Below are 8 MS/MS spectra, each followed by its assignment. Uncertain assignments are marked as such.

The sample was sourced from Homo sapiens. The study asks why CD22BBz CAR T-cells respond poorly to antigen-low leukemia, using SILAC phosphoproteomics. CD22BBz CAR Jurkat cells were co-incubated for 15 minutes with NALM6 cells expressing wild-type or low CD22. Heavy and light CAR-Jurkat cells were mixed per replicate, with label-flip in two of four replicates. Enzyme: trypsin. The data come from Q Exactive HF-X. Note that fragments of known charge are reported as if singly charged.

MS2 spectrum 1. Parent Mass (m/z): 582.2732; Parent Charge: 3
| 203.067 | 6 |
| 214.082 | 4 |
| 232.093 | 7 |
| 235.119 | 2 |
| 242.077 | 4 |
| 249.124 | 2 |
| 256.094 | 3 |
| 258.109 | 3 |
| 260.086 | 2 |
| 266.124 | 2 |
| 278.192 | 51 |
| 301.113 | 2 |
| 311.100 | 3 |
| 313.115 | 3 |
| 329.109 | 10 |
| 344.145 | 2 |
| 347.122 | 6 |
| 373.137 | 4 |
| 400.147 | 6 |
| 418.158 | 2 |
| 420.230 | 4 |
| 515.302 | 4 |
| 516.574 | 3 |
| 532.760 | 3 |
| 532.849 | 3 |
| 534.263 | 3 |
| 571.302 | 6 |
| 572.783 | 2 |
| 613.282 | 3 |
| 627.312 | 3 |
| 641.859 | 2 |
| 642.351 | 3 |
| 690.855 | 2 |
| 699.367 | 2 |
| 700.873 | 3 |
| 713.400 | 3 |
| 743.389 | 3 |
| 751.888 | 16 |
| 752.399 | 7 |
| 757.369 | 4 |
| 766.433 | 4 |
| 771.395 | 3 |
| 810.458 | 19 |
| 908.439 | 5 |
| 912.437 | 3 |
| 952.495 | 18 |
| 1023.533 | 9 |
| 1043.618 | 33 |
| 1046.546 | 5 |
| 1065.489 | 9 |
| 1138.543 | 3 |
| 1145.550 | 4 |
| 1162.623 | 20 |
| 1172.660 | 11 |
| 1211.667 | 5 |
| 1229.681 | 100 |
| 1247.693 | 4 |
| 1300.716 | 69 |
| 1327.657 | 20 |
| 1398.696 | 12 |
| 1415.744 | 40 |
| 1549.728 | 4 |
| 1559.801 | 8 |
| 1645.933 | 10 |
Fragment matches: 278.192 y2 +PR(+6) | 613.282 y5 +PAS(ph) | 908.439 y8 +PPT | 571.302 y10²⁺ +AR(+6) | 1327.657 y12 +GE | 1398.696 y13 +A | 757.369 y14²⁺ +D | 232.093 b3 +SGS | 347.122 b4 +D | 418.158 b5 +A | 515.302 y5-H3PO4 | 713.400 y7-H3PO4 | 810.458 y8-H3PO4 | 1043.618 y10-H3PO4 | 1172.660 y11-H3PO4 | 627.312 y11-NH3²⁺ | 1229.681 y12-H3PO4 | 1300.716 y13-H3PO4 | 1415.744 y14-H3PO4 | 751.888 y15-H3PO4²⁺ | 1559.801 y16-H3PO4 | 214.082 b3-H2O | 329.109 b4-H2O | 400.147 b5-H2O | 203.067 internal SD | 242.077 internal GSD-H2O | 258.109 internal AGE | 260.086 internal GSD | 373.137 internal DAGE | 420.230 internal GEAR(+6)
Ranking:
#1 SGSDAGEAR(+6)PPTPAS(ph)PR(+6), probability 0.99
Modifications: a heavy SILAC label on R9, phosphorylation on S15 and a heavy SILAC label on R17
Elemental formula: C55[13C]12H110N23O29P
Calculated monoisotopic mass: 1743.7980 Da
Order taken from the database: S1-S3, G6-E7, A8-R9, P10-T12, P13-S15, P16-R17

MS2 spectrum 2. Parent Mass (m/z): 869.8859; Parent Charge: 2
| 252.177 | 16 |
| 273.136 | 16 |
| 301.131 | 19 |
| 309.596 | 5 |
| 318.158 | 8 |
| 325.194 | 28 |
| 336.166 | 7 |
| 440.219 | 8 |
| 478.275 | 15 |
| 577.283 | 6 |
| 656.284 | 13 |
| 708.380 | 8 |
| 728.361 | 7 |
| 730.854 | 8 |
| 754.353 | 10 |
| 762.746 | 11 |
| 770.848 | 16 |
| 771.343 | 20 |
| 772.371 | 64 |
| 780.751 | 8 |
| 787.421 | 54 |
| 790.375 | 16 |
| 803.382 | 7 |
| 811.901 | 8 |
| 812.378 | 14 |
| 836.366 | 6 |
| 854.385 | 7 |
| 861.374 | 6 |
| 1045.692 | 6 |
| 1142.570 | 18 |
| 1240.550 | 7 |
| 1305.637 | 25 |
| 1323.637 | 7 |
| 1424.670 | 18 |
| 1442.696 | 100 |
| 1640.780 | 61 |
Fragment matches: 325.194 y3 +GSR(+6) | 440.219 y4 +D | 577.283 y5 +H | 787.421 y7 +PL | 1240.550 y11 | 770.848 y13²⁺ +HY | 336.166 b3 +TPH | 771.343 b7 | 1142.570 y11-H3PO4 | 1305.637 y12-H3PO4 | 1442.696 y13-H3PO4 | 318.158 b3-H2O | 854.385 b8-H3PO4 | 861.374 prec-NH3²⁺ | 273.136 internal HY-CO | 301.131 internal HY
Ranking:
#1 TPHYGSQT(ph)PLHDGSR(+6), probability 0.98
Modifications: phosphorylation on T8 and a heavy SILAC label on R15
Elemental formula: C64[13C]6H106N23O27P
Calculated monoisotopic mass: 1737.7567 Da
Order taken from the database: T1-P2, G5-Q7, P9-L10, G13-R15

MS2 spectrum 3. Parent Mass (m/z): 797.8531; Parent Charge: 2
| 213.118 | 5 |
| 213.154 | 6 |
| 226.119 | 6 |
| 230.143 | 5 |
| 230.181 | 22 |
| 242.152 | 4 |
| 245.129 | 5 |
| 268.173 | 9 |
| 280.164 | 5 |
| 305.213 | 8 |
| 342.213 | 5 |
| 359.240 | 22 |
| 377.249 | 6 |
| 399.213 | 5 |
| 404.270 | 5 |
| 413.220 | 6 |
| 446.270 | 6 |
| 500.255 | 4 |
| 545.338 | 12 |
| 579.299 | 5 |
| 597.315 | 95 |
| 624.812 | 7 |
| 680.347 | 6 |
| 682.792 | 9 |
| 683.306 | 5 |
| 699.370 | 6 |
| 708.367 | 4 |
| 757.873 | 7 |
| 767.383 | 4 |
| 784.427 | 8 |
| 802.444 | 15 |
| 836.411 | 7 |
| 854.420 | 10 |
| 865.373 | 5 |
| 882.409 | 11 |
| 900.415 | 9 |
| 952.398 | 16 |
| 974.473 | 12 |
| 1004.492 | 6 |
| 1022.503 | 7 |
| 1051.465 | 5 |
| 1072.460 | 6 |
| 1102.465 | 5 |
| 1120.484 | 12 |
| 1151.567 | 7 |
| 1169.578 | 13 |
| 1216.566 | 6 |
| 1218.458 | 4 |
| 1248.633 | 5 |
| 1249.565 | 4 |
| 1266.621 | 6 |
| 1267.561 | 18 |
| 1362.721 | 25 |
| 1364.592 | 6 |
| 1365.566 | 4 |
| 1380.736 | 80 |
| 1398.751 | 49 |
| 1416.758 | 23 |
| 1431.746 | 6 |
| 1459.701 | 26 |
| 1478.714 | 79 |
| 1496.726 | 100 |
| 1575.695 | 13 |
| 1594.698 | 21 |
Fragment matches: 268.173 y2 +SR(+6) | 399.213 y3 +M | 500.255 y4 +T | 597.315 y5 +P | 865.373 y7 +ST(ph) | 952.398 y8 +S | 1051.465 y9 +V | 1218.458 y10 +S(ph) | 230.181 b2 +K(+4)P | 377.249 b3 +F | 579.299 y5-H2O | 680.347 y6-H3PO4 | 767.383 y7-H3PO4 | 854.420 y8-H3PO4 | 1120.484 y10-H3PO4 | 1267.561 y11-H3PO4 | 1364.592 y12-H3PO4 | 213.154 b2-NH3 | 359.240 b3-H2O | 446.270 b4-H3PO4 | 545.338 b5-H3PO4 | 900.415 b8-H3PO4 | 1594.698 prec
Ranking:
#1 K(+4)PFS(ph)VSST(ph)PTMSR(+6), probability 0.95
Modifications: a SILAC label on K1, phosphorylation on S4, phosphorylation on T8 and a heavy SILAC label on R13
Elemental formula: C55[13C]6H99[2H]4N17O26P2S
Calculated monoisotopic mass: 1593.6908 Da
Order taken from the database: K1-P2, S7-T8, S12-R13

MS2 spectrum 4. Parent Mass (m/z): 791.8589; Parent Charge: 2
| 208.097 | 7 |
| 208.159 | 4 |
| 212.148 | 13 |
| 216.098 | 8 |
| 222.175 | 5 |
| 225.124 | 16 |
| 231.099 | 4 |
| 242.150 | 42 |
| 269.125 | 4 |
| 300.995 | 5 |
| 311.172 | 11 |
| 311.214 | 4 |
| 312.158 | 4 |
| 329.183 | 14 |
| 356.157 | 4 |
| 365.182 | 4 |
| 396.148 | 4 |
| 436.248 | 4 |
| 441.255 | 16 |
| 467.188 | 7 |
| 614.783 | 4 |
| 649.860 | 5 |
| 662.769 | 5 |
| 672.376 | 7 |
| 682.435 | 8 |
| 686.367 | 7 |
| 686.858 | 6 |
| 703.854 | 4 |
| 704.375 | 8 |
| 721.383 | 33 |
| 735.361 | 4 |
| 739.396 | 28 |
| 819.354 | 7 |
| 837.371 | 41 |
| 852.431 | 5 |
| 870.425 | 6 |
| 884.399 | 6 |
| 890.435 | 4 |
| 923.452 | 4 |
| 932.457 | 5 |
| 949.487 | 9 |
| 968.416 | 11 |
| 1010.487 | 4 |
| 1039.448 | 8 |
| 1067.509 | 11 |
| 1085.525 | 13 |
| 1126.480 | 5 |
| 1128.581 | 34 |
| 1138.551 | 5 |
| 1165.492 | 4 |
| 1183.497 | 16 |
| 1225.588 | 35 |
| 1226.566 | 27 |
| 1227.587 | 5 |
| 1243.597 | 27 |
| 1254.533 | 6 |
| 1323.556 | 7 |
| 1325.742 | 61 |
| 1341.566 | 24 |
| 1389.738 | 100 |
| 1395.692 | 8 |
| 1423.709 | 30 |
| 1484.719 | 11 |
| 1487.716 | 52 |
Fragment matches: 837.371 y7 | 968.416 y8 +M | 1039.448 y9 +A | 1126.480 y10 +S | 1183.497 y11 +G | 1254.533 y12 +A | 1341.566 y13 +S | 242.150 b2 +LQ | 329.183 b3 +S | 739.396 y7-H3PO4 | 819.354 y7-H2O | 870.425 y8-H3PO4 | 1085.525 y11-H3PO4 | 1165.492 y11-H2O | 1243.597 y13-H3PO4 | 1323.556 y13-H2O | 662.769 y13-NH3²⁺ | 225.124 b2-NH3 | 311.172 b3-H2O | 312.158 b3-NH3 | 216.098 internal SAG
Ranking:
#1 LQSAGSAMPTSSS(ph)FK(+4), probability 0.45
#2 LQSAGSAMPTSS(ph)SFK(+4), probability 0.30
#3 LQSAGSAMPTS(ph)SSFK(+4), probability 0.20

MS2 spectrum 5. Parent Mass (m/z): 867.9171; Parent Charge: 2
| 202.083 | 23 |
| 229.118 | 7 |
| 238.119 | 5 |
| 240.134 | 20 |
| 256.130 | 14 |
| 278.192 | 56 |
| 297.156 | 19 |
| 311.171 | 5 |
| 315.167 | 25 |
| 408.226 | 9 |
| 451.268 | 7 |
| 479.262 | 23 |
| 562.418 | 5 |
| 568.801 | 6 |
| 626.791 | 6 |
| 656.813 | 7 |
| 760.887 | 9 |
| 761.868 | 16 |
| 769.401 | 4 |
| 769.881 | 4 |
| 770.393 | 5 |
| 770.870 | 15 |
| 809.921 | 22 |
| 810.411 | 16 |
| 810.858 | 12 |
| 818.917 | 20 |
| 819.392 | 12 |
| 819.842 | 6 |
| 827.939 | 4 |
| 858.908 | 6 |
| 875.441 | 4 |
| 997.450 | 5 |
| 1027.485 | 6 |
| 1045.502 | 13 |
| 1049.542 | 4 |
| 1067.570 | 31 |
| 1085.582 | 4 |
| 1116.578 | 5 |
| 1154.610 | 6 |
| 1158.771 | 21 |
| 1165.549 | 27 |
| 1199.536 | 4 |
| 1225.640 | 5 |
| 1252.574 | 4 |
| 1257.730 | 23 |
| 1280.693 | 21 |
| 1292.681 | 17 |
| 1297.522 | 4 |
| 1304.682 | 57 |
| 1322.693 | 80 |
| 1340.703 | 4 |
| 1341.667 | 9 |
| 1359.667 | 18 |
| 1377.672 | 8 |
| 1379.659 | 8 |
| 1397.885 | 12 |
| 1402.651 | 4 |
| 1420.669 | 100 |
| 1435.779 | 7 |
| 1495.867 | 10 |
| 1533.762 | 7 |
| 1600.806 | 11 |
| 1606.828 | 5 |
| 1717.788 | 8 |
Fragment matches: 278.192 y2 +PR(+6) | 997.450 y8 | 1165.549 y10 +PA | 1252.574 y11 +S | 626.791 y11²⁺ | 1420.669 y13 +PA | 1533.762 y14 +L | 202.083 b2 +NS | 315.167 b3 +L | 875.441 b9 | 1116.578 b11 +QL | 1067.570 y10-H3PO4 | 1154.610 y11-H3PO4 | 1225.640 y12-H3PO4 | 1322.693 y13-H3PO4 | 1402.651 y13-H2O | 1435.779 y14-H3PO4 | 297.156 b3-H2O | 1359.667 b14-H3PO4 | 818.917 prec-H3PO4²⁺ | 858.908 prec-H2O²⁺ | 238.119 internal PAS-H2O | 256.130 internal PAS
Ranking:
#1 NSLPASPAHQLSSS(ph)PR(+6), probability 0.90
Modifications: phosphorylation on S14 and a heavy SILAC label on R16
Elemental formula: C63[13C]6H114N23O27P
Calculated monoisotopic mass: 1733.8193 Da
Order taken from the database: N1-S2, P4-A5, P7-A8, Q10-L11, S12-S14, P15-R16

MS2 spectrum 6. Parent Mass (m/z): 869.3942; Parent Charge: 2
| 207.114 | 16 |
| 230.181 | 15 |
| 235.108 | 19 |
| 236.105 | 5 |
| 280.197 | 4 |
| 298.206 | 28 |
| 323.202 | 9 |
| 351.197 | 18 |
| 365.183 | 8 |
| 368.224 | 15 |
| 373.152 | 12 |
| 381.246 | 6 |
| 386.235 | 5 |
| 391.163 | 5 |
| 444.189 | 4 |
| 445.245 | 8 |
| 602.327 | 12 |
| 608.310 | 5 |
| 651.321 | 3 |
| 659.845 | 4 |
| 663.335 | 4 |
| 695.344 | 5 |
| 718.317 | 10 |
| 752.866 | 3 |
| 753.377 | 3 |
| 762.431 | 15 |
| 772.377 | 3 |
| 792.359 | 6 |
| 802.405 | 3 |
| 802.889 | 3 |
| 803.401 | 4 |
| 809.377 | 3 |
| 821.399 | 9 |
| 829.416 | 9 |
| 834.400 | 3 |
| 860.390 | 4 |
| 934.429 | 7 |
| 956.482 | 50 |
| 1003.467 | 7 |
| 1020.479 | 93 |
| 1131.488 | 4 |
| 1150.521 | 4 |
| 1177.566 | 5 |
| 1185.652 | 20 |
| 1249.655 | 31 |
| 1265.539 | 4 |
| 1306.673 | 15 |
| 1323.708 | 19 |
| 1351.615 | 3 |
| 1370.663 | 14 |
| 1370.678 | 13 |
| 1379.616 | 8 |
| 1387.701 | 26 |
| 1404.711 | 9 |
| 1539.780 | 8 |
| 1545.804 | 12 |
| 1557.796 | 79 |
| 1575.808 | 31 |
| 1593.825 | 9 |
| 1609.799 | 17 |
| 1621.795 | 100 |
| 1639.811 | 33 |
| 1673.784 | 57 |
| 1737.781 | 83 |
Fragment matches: 298.206 y2 +FK(+4) | 445.245 y3 +M(ox) | 608.310 y4 +Y | 695.344 y5 +S | 809.377 y6 +N | 1020.479 y8 +PN | 1249.655 y10 +PK(+4) | 235.108 b2 +YA | 718.317 b6 | 280.197 y2-H2O | 381.246 y3-CH4SO | 792.359 y6-NH3 | 956.482 y8-CH4SO | 1003.467 y8-NH3 | 1185.652 y10-CH4SO | 659.845 y11-H3PO4²⁺ | 391.163 b4-H3PO4 | 207.114 a2 | 860.390 prec-H2O²⁺ | 1737.781 prec
Ranking:
#1 YASS(ph)PK(+4)PNNSYM(ox)FK(+4), probability 0.98
Modifications: phosphorylation on S4, a SILAC label on K6, oxidation on M12 and a SILAC label on K14
Elemental formula: C74H101[2H]8N18O26PS
Calculated monoisotopic mass: 1736.7721 Da
Order taken from the database: Y1-A2, S3-S4, P5-K6, P7-N8, F13-K14

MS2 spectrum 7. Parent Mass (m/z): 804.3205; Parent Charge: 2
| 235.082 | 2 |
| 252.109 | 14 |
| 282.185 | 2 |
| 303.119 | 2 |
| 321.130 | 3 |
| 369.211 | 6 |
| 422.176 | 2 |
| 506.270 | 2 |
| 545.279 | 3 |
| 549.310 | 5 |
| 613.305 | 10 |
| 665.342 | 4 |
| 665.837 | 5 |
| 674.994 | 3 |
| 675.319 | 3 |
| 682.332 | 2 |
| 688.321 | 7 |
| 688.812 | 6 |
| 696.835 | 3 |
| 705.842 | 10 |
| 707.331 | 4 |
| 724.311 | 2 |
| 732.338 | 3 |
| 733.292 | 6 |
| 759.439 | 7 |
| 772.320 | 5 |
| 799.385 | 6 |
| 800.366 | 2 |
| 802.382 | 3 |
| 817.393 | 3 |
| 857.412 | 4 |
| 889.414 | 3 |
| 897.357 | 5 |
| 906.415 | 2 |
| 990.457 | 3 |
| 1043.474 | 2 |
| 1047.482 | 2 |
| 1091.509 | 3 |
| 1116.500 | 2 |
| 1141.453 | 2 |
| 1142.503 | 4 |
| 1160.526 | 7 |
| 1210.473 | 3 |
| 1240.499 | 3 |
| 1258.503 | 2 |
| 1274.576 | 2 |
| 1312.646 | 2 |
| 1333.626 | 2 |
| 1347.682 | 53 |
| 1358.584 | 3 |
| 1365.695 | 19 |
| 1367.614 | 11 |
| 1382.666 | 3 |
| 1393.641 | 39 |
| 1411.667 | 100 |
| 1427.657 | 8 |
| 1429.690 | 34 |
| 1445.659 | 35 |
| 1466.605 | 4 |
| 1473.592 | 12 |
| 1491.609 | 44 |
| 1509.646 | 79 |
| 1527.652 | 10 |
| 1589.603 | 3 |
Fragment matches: 282.185 y2 +TR(+6) | 613.305 y5 +PM(ox)S | 1141.453 y9 | 549.310 y5-CH4SO | 682.332 y6-H3PO4 | 906.415 y8-H3PO4 | 1043.474 y9-H3PO4 | 1210.473 y10-H3PO4 | 369.211 b3-H3PO4 | 506.270 b4-H3PO4 | 897.357 b7-H3PO4 | 772.320 prec-CH4SO²⁺
Ranking:
#1 R(+6)HS(ph)HSHS(ph)PM(ox)STR(+6), probability 0.80
#2 R(+6)HS(ph)HSHSPM(ox)S(ph)TR(+6), probability 0.05
#3 something unlisted, probability 0.15

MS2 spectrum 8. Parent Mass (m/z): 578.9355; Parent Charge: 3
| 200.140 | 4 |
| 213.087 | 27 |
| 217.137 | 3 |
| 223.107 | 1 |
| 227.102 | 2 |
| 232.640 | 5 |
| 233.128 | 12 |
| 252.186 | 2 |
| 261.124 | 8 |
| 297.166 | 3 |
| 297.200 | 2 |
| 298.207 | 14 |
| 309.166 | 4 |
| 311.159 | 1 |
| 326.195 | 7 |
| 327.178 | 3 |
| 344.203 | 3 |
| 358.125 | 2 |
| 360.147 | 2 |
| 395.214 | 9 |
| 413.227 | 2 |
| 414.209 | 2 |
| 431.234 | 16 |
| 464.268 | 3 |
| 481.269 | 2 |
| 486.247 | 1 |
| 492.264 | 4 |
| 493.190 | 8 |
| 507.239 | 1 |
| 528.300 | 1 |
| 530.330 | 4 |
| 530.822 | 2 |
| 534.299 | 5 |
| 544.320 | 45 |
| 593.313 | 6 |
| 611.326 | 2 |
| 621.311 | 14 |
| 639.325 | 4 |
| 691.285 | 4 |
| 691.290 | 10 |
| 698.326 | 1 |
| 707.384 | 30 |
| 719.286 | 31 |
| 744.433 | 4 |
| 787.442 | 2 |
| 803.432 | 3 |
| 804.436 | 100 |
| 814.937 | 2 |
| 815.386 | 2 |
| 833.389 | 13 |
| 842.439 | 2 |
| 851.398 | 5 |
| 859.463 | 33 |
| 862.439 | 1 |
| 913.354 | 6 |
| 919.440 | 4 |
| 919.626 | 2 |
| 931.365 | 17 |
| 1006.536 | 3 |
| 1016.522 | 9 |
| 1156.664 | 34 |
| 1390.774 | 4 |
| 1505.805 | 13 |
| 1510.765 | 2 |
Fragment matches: 344.203 y2 +YR(+6) | 431.234 y3 +S | 544.320 y4 +L | 707.384 y5 +Y | 804.436 y6 +P | 1016.522 y8 +PD | 326.195 b2 +YR(+6) | 493.190 b3 +S(ph) | 719.286 b5 +PE | 360.147 b5²⁺ | 931.365 b7 +PD | 327.178 y2-NH3 | 413.227 y3-H2O | 414.209 y3-NH3 | 309.166 b2-NH3 | 395.214 b3-H3PO4 | 492.264 b4-H3PO4 | 621.311 b5-H3PO4 | 311.159 b5-H3PO4²⁺ | 833.389 b7-H3PO4 | 913.354 b7-H2O | 691.290 a5 | 213.087 internal PD | 227.102 internal PE | 233.128 internal PY-CO | 261.124 internal PY
Ranking:
#1 YR(+6)S(ph)PEPDPYLSYR(+6), probability 0.99
Modifications: a heavy SILAC label on R2, phosphorylation on S3 and a heavy SILAC label on R13
Elemental formula: C63[13C]12H108N19O26P
Calculated monoisotopic mass: 1733.7853 Da
Order taken from the database: Y1-R2, P4-E5, P6-D7, Y12-R13